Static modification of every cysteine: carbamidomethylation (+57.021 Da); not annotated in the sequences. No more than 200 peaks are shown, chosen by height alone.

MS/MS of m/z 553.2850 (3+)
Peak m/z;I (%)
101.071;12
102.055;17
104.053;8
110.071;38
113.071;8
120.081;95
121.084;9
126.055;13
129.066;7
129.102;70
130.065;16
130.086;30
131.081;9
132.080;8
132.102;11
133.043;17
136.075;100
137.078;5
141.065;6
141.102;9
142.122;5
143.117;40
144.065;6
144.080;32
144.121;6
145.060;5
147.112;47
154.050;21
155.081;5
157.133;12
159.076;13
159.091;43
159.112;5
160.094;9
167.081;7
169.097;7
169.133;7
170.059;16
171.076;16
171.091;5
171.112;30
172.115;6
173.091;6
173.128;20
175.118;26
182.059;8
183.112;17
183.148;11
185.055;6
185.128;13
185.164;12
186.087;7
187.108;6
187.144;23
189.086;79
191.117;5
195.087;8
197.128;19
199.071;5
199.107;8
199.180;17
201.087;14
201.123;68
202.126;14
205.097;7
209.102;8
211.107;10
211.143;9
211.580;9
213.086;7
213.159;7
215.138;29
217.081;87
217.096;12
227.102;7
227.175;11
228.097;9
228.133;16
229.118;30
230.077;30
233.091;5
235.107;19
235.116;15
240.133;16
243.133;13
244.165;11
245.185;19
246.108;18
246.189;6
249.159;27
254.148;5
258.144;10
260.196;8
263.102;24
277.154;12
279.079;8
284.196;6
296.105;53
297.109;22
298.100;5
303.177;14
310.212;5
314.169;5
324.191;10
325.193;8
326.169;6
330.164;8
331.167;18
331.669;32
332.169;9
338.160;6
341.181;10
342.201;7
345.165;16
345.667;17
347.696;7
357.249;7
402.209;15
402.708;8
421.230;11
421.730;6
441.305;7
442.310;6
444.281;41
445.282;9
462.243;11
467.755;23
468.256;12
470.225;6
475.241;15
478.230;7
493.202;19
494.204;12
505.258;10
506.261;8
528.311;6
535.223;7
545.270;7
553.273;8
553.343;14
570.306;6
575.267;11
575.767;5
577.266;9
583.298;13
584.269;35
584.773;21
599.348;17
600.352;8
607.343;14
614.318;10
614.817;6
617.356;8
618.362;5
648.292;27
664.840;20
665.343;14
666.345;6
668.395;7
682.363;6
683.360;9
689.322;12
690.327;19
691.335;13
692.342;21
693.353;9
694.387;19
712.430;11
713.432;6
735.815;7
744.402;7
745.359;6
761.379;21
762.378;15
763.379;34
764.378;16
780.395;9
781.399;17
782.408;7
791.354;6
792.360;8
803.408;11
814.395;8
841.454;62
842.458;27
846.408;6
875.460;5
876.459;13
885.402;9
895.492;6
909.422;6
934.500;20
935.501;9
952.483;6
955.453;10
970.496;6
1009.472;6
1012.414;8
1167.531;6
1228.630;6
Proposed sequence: SEITGSLEPHYPSIK (confident)
Modifications: none
Formula: C74H116N18O25
Calculated mass: 1656.8359 Da
Intensity explained: 27%
Cleavages seen: 11 of 14
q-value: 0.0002
Ions assigned: 102.055 is immonium E, 110.071 is immonium H, 129.102 is y1-H2O, 130.086 is y1-NH3, 136.075 is immonium Y, 137.078 is immonium Y 13C, 147.112 is y1, 189.086 is a2, 199.071 is b2-H2O, 217.081 is b2, 228.097 is TGS-H2O internal, 240.133 is GSL-H2O internal, 246.108 is TGS internal, 258.144 is GSL internal, 260.196 is y2, 330.164 is b3, 421.230 is y7++, 421.730 is y7++ 13C, 444.281 is y4, 445.282 is y4 13C, 470.225 is b5-H2O, 575.267 is b6, 607.343 is y5, 614.318 is y11++, 614.817 is y11++ 13C, 664.840 is y12++, 665.343 is y12++ 13C, 744.402 is y6, 841.454 is y7, 842.458 is y7 13C, 952.483 is y8-H2O, 970.496 is y8
Looks chimeric with: FDLNPDGHLSEEQR/3 at m/z 552.93, with 175.118 is y1, 263.102 is b2, 303.177 is y2, 648.292 is y5, 761.379 is y6, 955.453 is y8, 1009.472 is b9, 1167.531 is y10

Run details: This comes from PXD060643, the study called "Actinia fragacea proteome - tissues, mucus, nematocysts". organism=Actinia fragacea. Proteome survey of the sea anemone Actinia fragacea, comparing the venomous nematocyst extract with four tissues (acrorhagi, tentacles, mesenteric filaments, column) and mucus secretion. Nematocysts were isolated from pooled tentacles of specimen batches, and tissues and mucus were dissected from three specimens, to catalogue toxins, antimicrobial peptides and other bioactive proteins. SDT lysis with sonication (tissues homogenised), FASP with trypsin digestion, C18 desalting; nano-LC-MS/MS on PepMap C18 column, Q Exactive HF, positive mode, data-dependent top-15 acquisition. Conditions of this sample: material: nematocysts; extract: SDT buffer protein extract, trypsin digest. The proteins were cleaved with trypsin. Recorded on Q Exactive HF.